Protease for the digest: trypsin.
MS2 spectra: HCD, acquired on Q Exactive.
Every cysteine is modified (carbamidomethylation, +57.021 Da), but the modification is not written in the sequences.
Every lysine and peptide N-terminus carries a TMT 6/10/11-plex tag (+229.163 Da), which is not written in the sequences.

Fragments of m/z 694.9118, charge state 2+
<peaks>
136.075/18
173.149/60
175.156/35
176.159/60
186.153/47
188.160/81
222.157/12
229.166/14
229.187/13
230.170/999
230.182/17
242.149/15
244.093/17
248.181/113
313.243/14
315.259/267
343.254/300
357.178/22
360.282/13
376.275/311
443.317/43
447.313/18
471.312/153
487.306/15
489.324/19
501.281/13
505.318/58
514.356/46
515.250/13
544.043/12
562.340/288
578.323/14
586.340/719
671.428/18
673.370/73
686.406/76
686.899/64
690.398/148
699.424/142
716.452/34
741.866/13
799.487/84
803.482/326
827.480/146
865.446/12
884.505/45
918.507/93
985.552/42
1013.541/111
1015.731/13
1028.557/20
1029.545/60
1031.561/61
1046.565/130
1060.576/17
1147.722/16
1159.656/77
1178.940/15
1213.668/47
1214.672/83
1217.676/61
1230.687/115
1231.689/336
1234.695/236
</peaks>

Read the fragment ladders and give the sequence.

The precursor m/z of 694.9118 at charge 2+ translates to a neutral mass of 1387.809 Da.

The y-ion series, read from the C-terminus, with a start of 19.018 (water plus a proton):
y1 376.275: +357.257 = K(+229.16)
y2 505.318: +129.043 = E
y3 562.340: +57.022 = G
y4 690.398: +128.058 = Q
y5 803.482: +113.084 = L/I
y6 918.507: +115.025 = D
y7 1046.565: +128.058 = Q
What remains between the final y ion and the whole peptide (MH+)? 342.25 = L/I with the terminal +229.16

b ladder, starting at 1.007 for a proton, read from the N-terminus:
b1 343.254: +342.247 = L/I with the terminal +229.16
b2 471.312: +128.058 = Q
b3 586.340: +115.028 = D
b4 699.424: +113.084 = L/I
b5 827.480: +128.056 = Q
b6 884.505: +57.025 = G
b7 1013.541: +129.036 = E
(MH+ - H2O) less the final b ion: 357.26 = K(+229.16)

Spectrum assigned to LQDLQGEK (calc. 1387.808 Da). These steps cannot tell L from I.

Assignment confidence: 99%
What each peak is:
* 230.17 = tag ion
* 586.34 = b3
* 803.48 = y5
* 376.28 = y1
* 343.25 = b1
* 562.34 = y3
* 315.26 = a1
* 471.31 = b2
* 690.40 = y4
* 827.48 = b5
* 699.42 = b4
* 1046.57 = y7
* 1013.54 = b7
* 918.51 = y6
* 799.49 = a5
* 673.37 = y4-NH3
* 1029.55 = y7-NH3
* 505.32 = y2
* 884.51 = b6
* 443.32 = a2
* 985.55 = a7
* 357.18 = internal-QDL
* 1028.56 = y7-H2O
* 671.43 = a4
* 244.09 = internal-QD
* 487.31 = y2-H2O
* 242.15 = internal-LQ